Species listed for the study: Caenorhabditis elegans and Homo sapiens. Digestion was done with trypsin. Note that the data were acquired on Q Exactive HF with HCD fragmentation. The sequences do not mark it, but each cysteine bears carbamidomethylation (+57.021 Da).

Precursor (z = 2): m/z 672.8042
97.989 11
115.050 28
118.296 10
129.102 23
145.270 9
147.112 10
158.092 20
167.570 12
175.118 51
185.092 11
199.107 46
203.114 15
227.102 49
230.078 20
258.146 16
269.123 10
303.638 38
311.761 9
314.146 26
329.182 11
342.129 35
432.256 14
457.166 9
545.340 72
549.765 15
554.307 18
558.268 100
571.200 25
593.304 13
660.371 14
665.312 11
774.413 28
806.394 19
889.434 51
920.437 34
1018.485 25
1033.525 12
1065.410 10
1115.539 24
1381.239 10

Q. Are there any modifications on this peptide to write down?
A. Nope.

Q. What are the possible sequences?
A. GGDPEDNDIREK [0.99]

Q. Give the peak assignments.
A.
115.050 b2
129.102 y1-H2O
147.112 y1
199.107 int(PE-CO)
227.102 int(PE)
230.078 b3
258.146 y2-H2O
342.129 int(DPE)
432.256 y3
545.340 y4
549.765 y9-NH3²⁺
558.268 y9²⁺
571.200 b6
660.371 y5
774.413 y6
889.434 y7
1018.485 y8
1115.539 y9

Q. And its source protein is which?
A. Mannosyl-oligosaccharide 1,2-alpha-mannosidase IB (MAN1A2, O60476, Homo sapiens), residues 169 to 180.